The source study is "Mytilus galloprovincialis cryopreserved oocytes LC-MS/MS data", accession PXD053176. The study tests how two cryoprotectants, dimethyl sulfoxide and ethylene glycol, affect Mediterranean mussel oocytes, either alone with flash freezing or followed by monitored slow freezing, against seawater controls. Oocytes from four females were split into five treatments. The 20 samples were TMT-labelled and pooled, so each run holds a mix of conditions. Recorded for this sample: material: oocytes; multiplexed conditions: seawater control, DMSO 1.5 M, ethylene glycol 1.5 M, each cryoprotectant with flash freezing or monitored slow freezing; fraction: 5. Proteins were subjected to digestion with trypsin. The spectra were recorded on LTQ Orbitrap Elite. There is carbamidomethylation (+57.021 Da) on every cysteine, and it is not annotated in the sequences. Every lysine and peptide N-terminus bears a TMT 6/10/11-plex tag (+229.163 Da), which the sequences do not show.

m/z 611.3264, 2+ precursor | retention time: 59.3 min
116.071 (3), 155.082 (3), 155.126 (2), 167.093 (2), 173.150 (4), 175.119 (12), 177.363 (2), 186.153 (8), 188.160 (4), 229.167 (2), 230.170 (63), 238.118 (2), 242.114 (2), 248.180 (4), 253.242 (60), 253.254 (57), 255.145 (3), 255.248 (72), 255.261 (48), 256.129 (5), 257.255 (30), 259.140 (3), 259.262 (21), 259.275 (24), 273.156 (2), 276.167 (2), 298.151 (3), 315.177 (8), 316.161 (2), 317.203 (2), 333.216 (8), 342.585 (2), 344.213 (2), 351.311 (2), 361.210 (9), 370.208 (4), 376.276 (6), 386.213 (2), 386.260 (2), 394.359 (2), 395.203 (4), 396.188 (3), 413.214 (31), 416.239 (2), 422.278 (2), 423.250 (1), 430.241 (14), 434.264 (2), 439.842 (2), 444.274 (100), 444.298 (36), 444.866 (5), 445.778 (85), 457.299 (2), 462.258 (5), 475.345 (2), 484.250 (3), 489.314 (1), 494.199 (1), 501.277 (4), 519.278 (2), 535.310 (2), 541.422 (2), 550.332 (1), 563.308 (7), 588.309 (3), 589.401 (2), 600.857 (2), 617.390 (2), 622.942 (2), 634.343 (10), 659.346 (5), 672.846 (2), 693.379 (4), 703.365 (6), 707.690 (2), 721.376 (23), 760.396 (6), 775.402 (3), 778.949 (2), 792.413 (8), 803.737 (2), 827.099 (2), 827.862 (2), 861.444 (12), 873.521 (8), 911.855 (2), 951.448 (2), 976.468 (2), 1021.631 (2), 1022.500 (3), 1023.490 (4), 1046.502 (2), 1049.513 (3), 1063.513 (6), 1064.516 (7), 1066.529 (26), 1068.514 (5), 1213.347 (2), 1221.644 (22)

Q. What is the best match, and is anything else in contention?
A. MTTASAPGTR, confident, 99%

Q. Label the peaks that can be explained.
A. 175.119 y1, 230.170 tag ion, 259.140 y2-NH3, 276.167 y2, 315.177 y3-H2O, 316.161 y3-NH3, 333.216 a1, 361.210 b1, 413.214 y4-NH3, 430.241 y4, 434.264 a2, 462.258 b2, 484.250 y5-NH3, 501.277 y5, 535.310 a3, 563.308 b3, 588.309 y6, 634.343 b4, 659.346 y7, 693.379 a5, 703.365 b5-H2O, 721.376 b5, 760.396 y8, 792.413 b6, 861.444 y9, 1221.644 precursor

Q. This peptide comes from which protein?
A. Peptidase S54 rhomboid domain-containing protein (MGAL_10B039153, A0A8B6CLZ0), residues 293 to 302.